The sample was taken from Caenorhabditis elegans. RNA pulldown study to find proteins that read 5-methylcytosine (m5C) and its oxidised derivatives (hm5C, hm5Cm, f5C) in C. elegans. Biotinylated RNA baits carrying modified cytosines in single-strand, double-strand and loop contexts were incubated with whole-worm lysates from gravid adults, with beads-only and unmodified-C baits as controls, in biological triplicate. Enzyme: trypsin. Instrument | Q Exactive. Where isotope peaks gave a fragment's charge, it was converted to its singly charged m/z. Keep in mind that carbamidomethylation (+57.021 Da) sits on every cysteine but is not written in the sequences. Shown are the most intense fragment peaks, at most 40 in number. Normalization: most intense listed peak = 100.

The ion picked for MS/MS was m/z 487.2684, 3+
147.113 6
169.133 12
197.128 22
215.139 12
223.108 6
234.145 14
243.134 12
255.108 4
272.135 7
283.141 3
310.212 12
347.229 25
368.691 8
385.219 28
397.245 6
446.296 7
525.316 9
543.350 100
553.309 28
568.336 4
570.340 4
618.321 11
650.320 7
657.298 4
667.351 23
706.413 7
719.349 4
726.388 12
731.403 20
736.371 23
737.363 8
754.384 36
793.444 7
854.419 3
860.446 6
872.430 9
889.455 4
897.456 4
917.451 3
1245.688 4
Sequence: DRLPANSYPVLSK
Reliability: almost certain
Formula: C65H106N18O20
Precursor error: +0.2 ppm
Backbone bonds with an ion: 10 of 12
Protein match: Acetyl-CoA carboxylase (pod-2, H2L0M0)
Species: Caenorhabditis elegans
Precursor neutral mass: 1458.783 Da
Explained peaks: 147.113 = y1, 169.133 = internal-PV-CO, 197.128 = internal-PV, 215.139 = y4-NH3++, 234.145 = y2, 255.108 = b2-NH3, 272.135 = b2, 283.141 = internal-PAN, 310.212 = internal-PVL, 347.229 = y3, 368.691 = b7-H2O++, 385.219 = b3, 397.245 = internal-PVLS, 446.296 = y4, 525.316 = a5, 543.350 = y5, 553.309 = b5, 650.320 = b6-NH3, 667.351 = b6, 706.413 = y6, 726.388 = a7, 736.371 = b7-H2O, 737.363 = b7-NH3, 754.384 = b7, 793.444 = y7, 889.455 = a8, 917.451 = b8